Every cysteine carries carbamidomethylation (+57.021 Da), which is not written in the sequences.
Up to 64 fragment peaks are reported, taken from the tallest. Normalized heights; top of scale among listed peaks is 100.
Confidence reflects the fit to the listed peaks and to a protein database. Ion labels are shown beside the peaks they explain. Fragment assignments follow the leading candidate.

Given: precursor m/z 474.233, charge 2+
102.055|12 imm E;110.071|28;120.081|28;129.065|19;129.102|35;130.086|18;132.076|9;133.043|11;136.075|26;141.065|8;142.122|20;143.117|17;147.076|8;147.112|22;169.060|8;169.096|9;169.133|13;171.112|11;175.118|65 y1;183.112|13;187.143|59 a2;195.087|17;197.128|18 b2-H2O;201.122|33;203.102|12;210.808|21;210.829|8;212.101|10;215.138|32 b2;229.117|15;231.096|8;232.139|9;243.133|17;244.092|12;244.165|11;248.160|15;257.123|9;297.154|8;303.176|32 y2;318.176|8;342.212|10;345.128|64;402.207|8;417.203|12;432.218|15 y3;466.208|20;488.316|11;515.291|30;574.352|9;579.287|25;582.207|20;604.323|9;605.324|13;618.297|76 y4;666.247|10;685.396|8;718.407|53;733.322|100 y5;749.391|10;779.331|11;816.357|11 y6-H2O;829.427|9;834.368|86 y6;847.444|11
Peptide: ITDWEQR (high)
Molecular formula: C41H62N12O14
Intensity explained: 37%
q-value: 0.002
From protein: Uncharacterized protein LOC116306451 (LOC116306451, A0A6P8J2T4)
Position in protein: 100-106
Observed mass: 946.451 Da
Specificity: one end was not made by the enzyme

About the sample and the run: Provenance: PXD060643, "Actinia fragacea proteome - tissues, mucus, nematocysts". Sampled organism(s): Actinia fragacea. The sample: extract: SDT buffer protein extract, trypsin digest. Protease used: trypsin. Spectra were acquired on Q Exactive HF.